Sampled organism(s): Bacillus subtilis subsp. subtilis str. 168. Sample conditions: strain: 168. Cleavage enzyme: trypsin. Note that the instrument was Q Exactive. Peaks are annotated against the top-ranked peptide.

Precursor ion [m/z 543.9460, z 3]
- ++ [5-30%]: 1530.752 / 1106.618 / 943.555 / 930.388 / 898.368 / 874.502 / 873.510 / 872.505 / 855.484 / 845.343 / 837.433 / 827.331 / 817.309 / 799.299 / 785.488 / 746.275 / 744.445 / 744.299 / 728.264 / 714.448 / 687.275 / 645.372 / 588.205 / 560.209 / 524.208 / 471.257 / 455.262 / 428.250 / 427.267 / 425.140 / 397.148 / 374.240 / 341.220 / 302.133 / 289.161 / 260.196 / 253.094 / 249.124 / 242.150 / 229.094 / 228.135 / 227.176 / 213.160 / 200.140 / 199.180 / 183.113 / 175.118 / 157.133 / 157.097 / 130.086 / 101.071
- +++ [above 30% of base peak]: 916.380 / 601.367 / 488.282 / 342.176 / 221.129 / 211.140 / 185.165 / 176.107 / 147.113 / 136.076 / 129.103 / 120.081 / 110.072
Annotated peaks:
m/z 110.072: imm H
m/z 129.103: a2
m/z 130.086: y1-NH3
m/z 136.076: imm Y
m/z 147.113: y1
m/z 157.097: b2
m/z 199.180: int(IL-CO)
m/z 200.140: int(LN-CO)
m/z 227.176: int(IL)
m/z 228.135: int(LN)
m/z 229.094: int(NN)
m/z 253.094: int(DH)
m/z 260.196: y2
m/z 341.220: int(ILN)
m/z 342.176: int(LNN)
m/z 374.240: y3
m/z 425.140: int(GDDH)
m/z 455.262: int(ILNN)
m/z 471.257: y4-NH3
m/z 488.282: y4
m/z 524.208: b5
m/z 601.367: y5
m/z 687.275: b6
m/z 714.448: y6
m/z 744.299: b7
m/z 785.488: y7
m/z 827.331: b8-H2O
m/z 845.343: b8
m/z 898.368: b9-H2O
m/z 916.380: b9
m/z 943.555: y9
m/z 1106.618: y10
m/z 1530.752: y14
Candidate: VGDDHYGTAILNNLK
Confidence in the match: 0.99
PTMs: none
Elemental formula: C71H112N20O24
Explained intensity: 57%
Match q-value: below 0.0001
Protein: Ribokinase (rbsK, P36945)
Taxon: Bacillus subtilis
Measured neutral mass: 1628.816 Da
Order not shown by the fragments: D3-H5